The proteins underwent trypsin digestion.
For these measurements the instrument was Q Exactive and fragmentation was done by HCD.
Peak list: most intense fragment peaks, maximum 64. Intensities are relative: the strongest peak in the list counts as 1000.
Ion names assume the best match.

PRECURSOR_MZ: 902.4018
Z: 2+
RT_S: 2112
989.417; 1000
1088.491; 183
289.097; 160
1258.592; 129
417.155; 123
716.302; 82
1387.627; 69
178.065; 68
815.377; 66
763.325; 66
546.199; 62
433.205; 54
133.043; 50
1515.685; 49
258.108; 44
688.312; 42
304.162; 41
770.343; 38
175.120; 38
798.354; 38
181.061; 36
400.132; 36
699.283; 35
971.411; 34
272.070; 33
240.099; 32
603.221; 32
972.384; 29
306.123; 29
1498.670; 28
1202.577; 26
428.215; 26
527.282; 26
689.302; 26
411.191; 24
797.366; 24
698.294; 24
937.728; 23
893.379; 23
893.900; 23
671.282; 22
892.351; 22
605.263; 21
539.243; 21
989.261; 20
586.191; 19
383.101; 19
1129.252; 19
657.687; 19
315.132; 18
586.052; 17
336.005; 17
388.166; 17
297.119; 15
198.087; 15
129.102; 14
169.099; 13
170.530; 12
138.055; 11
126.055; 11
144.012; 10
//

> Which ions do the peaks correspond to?
175.120 y1 +R
304.162 y2 +E
433.205 y3 +E
763.325 y7
989.417 y9 +PE
1088.491 y10 +V
1258.592 y12 +GL
1387.627 y13 +E
1515.685 y14 +Q
289.097 b2 +C(cam)Q
417.155 b3 +Q
546.199 b4 +E
603.221 b5 +G
716.302 b6 +L
815.377 b7 +V
971.411 y9-H2O
972.384 y9-NH3
1498.670 y14-NH3
272.070 b2-NH3
400.132 b3-NH3
586.191 b5-NH3
698.294 b6-H2O
699.283 b6-NH3
797.366 b7-H2O
798.354 b7-NH3
133.043 a1
688.312 a6
893.379 precursor-H2O^2
240.099 int QE-H2O
258.108 int QE
297.119 int QEG-H2O
315.132 int QEG
428.215 int QEGL

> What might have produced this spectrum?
{"C(cam)QQEGLVPEGSADEER": 0.99}

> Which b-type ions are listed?
b2, b3, b4, b5, b6 and b7.